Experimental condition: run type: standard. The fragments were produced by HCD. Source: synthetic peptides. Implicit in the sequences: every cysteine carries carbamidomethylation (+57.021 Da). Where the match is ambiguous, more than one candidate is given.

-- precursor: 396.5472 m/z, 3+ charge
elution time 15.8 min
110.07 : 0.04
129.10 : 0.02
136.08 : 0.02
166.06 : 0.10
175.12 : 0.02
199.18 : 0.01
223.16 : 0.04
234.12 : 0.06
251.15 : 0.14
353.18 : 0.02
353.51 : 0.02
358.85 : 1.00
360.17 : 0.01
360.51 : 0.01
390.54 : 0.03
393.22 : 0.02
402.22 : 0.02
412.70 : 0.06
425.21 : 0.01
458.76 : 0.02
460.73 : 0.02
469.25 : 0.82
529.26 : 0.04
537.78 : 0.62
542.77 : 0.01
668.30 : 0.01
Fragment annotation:
- y1 +R, 175.12
- y3 +SY, 425.21
- y5 +EN, 668.30
- y6 2+ +R, 412.70
- y7 2+ +I, 469.25
- y8 2+ +H, 537.78
- y8 3+, 358.85
- b2 +IH, 251.15
- y7-NH3 2+, 460.73
- y8-NH3 2+, 529.26
- a2, 223.16
- p-H2O 3+, 390.54
- imm H, 110.07
- imm Y, 136.08
Best match: IHIRENSYR
Confidence: 0.99
Also possible: none found
Mods: none
Monoisotopic mass: 1186.6207 Da
Precursor mass error: -0.8 ppm
Explained intensity: 90%